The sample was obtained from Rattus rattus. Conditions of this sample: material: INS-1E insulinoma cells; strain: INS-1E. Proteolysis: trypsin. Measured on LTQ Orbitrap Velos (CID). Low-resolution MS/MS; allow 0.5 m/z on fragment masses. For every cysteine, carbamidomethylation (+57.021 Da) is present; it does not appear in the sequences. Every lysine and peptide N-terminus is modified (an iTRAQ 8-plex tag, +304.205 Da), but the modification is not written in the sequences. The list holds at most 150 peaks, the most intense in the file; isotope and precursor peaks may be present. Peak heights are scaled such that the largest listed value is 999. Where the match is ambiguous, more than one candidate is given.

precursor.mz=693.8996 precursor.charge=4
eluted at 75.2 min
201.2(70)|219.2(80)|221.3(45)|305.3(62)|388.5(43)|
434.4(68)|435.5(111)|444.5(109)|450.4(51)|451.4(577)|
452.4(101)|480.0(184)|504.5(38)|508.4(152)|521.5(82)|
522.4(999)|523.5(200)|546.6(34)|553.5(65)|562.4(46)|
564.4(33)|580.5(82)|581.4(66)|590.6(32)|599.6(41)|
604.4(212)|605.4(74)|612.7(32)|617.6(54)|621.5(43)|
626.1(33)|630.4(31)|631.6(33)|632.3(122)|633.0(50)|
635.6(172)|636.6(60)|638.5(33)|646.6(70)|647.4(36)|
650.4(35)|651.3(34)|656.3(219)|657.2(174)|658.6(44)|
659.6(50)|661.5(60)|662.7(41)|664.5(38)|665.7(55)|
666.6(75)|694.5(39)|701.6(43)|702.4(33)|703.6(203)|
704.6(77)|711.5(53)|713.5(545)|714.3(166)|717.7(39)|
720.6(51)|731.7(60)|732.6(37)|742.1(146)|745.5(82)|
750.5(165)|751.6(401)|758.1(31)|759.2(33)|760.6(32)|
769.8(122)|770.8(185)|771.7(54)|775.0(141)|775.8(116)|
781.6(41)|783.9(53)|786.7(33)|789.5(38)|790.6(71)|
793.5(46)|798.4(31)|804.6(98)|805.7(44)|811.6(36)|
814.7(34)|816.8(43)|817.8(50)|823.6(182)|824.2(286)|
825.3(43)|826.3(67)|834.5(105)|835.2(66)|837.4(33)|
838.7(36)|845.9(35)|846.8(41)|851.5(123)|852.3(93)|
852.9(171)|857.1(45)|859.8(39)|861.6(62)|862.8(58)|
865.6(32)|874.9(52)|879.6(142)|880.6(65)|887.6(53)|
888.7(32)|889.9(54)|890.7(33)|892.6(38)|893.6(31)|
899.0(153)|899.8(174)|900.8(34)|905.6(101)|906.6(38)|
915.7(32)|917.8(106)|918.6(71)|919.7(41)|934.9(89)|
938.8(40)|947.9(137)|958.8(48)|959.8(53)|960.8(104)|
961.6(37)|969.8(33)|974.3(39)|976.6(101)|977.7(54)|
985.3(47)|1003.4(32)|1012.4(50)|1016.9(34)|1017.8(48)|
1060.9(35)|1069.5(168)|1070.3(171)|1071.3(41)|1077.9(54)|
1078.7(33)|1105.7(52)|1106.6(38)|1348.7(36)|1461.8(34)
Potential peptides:
1. EGIVTTAEQDIKEDIAK, 0.99
Mods: only the fixed ones | Matched intensity: 36% | Bond coverage: 14 of 16 | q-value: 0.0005 | From protein: Heat shock protein 75 kDa, mitochondrial (Trap1, Q5XHZ0) | Precursor neutral mass: 2771.569 Da
Assigned peaks: 451.4 -> y1 | 452.4 -> y1+i | 504.5 -> y2-H2O | 522.4 -> y2 | 523.5 -> y2+i | 604.4 -> b3 | 605.4 -> b3+i | 635.6 -> y3 | 636.6 -> y3+i | 703.6 -> b4 | 704.6 -> b4+i | 750.5 -> y4 | 770.8 -> y8^2 | 804.6 -> b5 | 805.7 -> b5+i | 834.5 -> y9^2 | 861.6 -> y5-H2O | 879.6 -> y5 | 880.6 -> y5+i | 887.6 -> b6-H2O | 888.7 -> b6-H2O+i | 899.0 -> y10^2 | 905.6 -> b6 | 906.6 -> b6+i | 934.9 -> y11^2 | 947.9 -> b12^2 | 976.6 -> b7 | 977.7 -> b7+i | 1069.5 -> b14^2 | 1105.7 -> b8 | 1106.6 -> b8+i | 1348.7 -> b10 | 1461.8 -> b11